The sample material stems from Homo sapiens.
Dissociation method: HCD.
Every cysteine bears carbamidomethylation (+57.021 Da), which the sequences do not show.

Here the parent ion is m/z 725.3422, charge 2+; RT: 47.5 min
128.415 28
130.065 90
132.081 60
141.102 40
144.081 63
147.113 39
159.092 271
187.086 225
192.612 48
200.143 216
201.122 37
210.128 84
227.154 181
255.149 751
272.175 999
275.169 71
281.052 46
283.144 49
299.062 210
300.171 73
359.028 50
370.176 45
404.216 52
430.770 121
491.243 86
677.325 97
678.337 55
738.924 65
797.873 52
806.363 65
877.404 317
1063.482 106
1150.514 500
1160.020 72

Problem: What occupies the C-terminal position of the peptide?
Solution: Lysine, i.e. K.

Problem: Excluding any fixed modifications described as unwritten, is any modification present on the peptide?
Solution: No modification to report.

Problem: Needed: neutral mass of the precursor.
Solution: 1448.670 Da, found by subtracting 1.00728 from the m/z and multiplying the difference by 2.

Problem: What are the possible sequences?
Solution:
* WISWAEWSEGAK (confidence 0.99)

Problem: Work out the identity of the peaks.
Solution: y1 (147.113), y3 (275.169), y4 (404.216), y5 (491.243), y6 (677.325), y7 (806.363), y8 (877.404), y9 (1063.482), y10 (1150.514), b2 (300.171), y2-NH3 (201.122), a2 (272.175), imm W (159.092)

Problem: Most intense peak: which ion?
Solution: The m/z 272.175 peak is a2, meaning the first 2 residues (WI), charge 1+, minus CO.